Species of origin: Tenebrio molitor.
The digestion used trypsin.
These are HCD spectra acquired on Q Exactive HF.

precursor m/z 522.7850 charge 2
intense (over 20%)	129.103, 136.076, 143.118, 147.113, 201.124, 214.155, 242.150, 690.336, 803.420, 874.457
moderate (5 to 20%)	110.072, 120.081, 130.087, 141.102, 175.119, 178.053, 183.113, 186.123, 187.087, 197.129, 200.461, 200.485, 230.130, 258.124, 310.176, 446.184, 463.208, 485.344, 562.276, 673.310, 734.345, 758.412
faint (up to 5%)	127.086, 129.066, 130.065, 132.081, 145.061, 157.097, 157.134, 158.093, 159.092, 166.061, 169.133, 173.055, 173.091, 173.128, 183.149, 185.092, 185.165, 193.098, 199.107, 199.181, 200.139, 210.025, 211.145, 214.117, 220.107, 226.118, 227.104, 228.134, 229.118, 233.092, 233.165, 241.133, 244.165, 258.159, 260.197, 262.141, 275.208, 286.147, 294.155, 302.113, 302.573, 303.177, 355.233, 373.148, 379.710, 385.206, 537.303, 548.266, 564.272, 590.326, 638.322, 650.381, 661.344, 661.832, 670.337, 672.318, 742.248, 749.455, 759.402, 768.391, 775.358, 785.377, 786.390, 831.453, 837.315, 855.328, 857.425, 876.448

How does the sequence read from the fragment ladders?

With a charge of 2+, the precursor at m/z 522.7850 amounts to 1043.555 Da as a neutral molecule.

We read the y series from the C-terminus, starting from water plus a proton (19.018):
y1 175.119: +156.101 = R
y2 303.177: +128.058 = Q
y3 463.208: +160.031 = C(+57.02)
y4 562.276: +99.068 = V
y5 690.336: +128.060 = Q
y6 803.420: +113.084 = L/I
y7 874.457: +71.037 = A
Beyond the last y ion, up to the whole peptide (MH+): 170.11 = L/I with the terminal +57.02

b ladder from the N-terminus, baseline proton = 1.007:
b2 242.150: +241.143 = maybe L/I + Q; order not shown
b3 355.233: +113.083 = L/I

Sequence matched: [Carbamidomethyl]-LALQVC[Carbamidomethyl]QR (theoretical mass 1043.555 Da). These steps cannot tell L from I.

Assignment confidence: 85%
Assigned peaks:
mz,ion
175.119,y1
303.177,y2
463.208,y3
562.276,y4
690.336,y5
803.420,y6
874.457,y7
242.150,b2
355.233,b3
158.093,y1-NH3
446.184,y3-NH3
673.310,y5-NH3
786.390,y6-NH3
857.425,y7-NH3
143.118,a1
214.155,a2
200.139,int QV-CO
228.134,int QV